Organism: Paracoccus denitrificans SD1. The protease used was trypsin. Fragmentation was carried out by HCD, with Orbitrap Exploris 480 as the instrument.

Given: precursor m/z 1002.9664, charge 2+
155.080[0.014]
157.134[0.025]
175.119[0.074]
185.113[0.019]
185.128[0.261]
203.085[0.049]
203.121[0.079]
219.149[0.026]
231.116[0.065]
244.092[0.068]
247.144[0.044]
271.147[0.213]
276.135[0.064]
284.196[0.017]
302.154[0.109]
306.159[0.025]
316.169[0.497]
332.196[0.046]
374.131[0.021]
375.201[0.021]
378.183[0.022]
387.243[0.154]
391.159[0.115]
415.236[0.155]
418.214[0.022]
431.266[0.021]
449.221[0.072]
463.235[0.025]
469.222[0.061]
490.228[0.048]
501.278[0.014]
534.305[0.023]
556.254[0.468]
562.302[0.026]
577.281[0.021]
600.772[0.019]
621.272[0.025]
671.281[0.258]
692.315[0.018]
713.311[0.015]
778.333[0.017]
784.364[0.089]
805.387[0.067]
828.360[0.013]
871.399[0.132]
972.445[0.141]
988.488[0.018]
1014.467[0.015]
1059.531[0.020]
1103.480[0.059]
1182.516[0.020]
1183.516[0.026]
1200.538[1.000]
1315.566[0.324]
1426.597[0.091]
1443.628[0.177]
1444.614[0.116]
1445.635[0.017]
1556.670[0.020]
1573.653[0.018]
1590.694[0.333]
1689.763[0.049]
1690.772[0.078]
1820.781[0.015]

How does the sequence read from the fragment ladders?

From precursor m/z 1002.9664 and charge 2+, the neutral mass comes to 2003.918 Da.

y-ion ladder, read starting at the C-terminus, from H2O plus a proton (19.018):
y1 175.119: +156.101 = R
y2 306.159: +131.040 = M
y3 469.222: +163.063 = Y
y4 556.254: +87.032 = S
y5 671.281: +115.027 = a mass that would fit D
y6 784.364: +113.083 = L/I
y7 871.399: +87.035 = S
y8 972.445: +101.046 = T
y9 1103.480: +131.035 = M
y10 1200.538: +97.058 = P
y11 1315.566: +115.028 = D
y12 1443.628: +128.062 = Q
y13 1590.694: +147.066 = F
y14 1689.763: +99.069 = V
Remaining mass between the last y ion and MH+: 315.16 = an unread stretch

b series, N-terminal residue first, counted from a proton (1.007):
b2 185.128: +184.121 = a gap that fits A + L/I (order open)
b3 316.169: +131.041 = M
b4 415.236: +99.067 = V
b5 562.302: +147.066 = F
b7 805.387: +243.085 = a gap that fits D + Q, or E + N, or G + W (order open)

Combined: [184.121]MVFQDPMTSL[115.027]SYMR. These steps give only the mass of each gap. L stands for leucine or isoleucine, which have the same mass.

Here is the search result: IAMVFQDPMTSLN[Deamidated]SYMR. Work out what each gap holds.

Gap 184.121 -> IA (184.121)
Gap 115.027 -> N[Deamidated] (115.027)
Its calculated mass is 2003.915 Da, and the precursor gives 2003.918.

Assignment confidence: 99%
Peak identities:
* 157.134 = a(2)
* 175.119 = y(1)
* 185.128 = b(2)
* 203.085 = int AM
* 203.121 = int MV-CO
* 219.149 = int VF-CO
* 231.116 = int MV
* 244.092 = int QD
* 247.144 = int VF
* 276.135 = int FQ
* 302.154 = int AMV
* 306.159 = y(2)
* 316.169 = b(3)
* 375.201 = int VFQ
* 378.183 = int MVF
* 387.243 = a(4)
* 391.159 = int FQD
* 415.236 = b(4)
* 449.221 = int AMVF
* 469.222 = y(3)
* 490.228 = int VFQD
* 556.254 = y(4)
* 562.302 = b(5)
* 600.772 = y(10) 2+
* 671.281 = y(5)
* 713.311 = y(12)-H2O 2+
* 784.364 = y(6)
* 805.387 = b(7)
* 871.399 = y(7)
* 972.445 = y(8)
* 1103.480 = y(9)
* 1183.516 = y(10)-NH3
* 1200.538 = y(10)
* 1315.566 = y(11)
* 1426.597 = y(12)-NH3
* 1443.628 = y(12)
* 1573.653 = y(13)-NH3
* 1590.694 = y(13)
* 1689.763 = y(14)
* 1690.772 = y(14) M+1